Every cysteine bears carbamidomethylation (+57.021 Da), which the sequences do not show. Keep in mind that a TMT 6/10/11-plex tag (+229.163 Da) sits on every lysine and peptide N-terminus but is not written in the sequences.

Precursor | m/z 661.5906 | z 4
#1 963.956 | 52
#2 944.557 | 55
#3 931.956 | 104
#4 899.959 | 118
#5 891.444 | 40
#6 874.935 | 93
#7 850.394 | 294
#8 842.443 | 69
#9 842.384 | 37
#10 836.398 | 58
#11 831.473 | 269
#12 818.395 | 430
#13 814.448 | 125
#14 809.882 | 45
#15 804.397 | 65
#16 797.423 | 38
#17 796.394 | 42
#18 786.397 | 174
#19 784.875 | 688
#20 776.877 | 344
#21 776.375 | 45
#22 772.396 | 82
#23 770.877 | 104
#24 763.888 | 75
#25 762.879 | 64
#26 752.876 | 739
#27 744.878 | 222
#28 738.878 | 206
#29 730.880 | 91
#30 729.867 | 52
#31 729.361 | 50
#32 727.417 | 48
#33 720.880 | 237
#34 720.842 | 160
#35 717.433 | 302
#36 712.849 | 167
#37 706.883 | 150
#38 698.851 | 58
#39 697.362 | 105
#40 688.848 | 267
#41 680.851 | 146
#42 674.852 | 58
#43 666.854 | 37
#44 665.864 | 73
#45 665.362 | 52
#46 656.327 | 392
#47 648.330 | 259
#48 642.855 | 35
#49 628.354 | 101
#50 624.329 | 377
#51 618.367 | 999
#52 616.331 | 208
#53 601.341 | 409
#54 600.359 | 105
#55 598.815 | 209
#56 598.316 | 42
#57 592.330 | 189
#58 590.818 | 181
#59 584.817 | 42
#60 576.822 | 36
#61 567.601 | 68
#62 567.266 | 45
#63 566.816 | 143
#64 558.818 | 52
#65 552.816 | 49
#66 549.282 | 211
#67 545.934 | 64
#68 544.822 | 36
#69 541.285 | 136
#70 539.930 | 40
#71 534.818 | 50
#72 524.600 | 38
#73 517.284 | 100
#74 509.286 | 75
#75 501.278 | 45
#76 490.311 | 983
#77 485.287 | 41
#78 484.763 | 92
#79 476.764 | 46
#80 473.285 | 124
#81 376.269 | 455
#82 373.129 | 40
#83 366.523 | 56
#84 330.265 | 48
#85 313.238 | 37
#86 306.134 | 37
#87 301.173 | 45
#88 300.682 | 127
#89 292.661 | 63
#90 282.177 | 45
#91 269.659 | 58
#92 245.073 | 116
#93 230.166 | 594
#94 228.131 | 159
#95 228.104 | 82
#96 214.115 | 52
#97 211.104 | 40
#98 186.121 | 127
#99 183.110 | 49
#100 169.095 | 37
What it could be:
1. M(+15.99)SM(+15.99)KEVDEQMLNVQNK, 55%
2. M(+15.99)SMKEVDEQM(+15.99)LNVQNK, 35%
3. MSM(+15.99)KEVDEQM(+15.99)LNVQNK, 10%
Precursor neutral mass: 2642.333 Da
Fragment matches (first sequence): y1 (376.269) | y2 (490.311) | y3 (618.367) | y4 (717.433) | y5 (831.473) | y6 (944.557) | y9^2 (666.854) | b4^2 (484.763) | b5^2 (549.282) | b6^2 (598.815) | b7^2 (656.327) | b8^2 (720.842) | b9^2 (784.875) | b10^2 (850.394) | b12^2 (963.956) | y2-17 (473.285) | y3-18 (600.359) | y3-17 (601.341) | y3-17^2 (301.173) | y5-17 (814.448) | int(DEQ) (373.129) | intact tag (230.166)

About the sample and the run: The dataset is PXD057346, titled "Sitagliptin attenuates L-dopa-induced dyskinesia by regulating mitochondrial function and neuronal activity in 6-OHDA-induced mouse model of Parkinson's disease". The analysed material came from Mus musculus. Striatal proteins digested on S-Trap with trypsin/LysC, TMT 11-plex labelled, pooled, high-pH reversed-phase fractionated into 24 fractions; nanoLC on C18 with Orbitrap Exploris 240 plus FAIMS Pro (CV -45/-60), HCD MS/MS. Sample conditions: run type: fraction series; material: striatum; mixed conditions: vehicle + L-dopa and sitagliptin + L-dopa; fraction: fraction 05. Proteins were proteolysed with trypsin. Acquired on Orbitrap Exploris 240 with HCD.